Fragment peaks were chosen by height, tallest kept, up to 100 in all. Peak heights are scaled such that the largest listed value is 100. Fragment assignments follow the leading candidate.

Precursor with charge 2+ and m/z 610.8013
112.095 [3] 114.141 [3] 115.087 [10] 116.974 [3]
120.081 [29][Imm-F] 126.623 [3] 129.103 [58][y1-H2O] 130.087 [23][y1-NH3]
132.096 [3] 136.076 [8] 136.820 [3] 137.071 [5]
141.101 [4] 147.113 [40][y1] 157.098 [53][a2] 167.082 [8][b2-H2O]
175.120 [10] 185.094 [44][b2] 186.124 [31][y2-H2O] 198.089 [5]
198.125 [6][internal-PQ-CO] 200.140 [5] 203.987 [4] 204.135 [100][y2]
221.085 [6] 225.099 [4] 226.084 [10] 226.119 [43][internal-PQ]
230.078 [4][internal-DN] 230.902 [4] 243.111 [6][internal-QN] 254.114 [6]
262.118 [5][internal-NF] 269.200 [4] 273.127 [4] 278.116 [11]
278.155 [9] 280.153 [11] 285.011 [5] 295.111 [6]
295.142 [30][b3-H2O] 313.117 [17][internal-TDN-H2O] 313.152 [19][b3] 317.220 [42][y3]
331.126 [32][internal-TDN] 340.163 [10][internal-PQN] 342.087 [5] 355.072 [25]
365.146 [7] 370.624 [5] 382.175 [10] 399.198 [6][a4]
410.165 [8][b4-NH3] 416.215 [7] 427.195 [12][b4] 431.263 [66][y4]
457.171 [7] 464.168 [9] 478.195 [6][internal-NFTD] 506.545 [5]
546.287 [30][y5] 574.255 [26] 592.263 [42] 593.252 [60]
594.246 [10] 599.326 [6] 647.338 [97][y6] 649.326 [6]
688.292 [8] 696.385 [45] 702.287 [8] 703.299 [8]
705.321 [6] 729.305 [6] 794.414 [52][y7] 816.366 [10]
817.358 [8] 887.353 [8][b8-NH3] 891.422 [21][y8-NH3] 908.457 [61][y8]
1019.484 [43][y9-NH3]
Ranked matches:
* SPQNFTDNIGK (secure)
Theoretical neutral mass: 1219.5833 Da
Precursor error: +3.9 ppm
Protein match: Phospholipase B1, membrane-associated (PLB1, Q6P1J6)
Protein positions: 526-536
Organism: Homo sapiens
Order not shown by the fragments: S1-P2

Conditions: Species of origin: Homo sapiens. The experiment used HCD for fragmentation.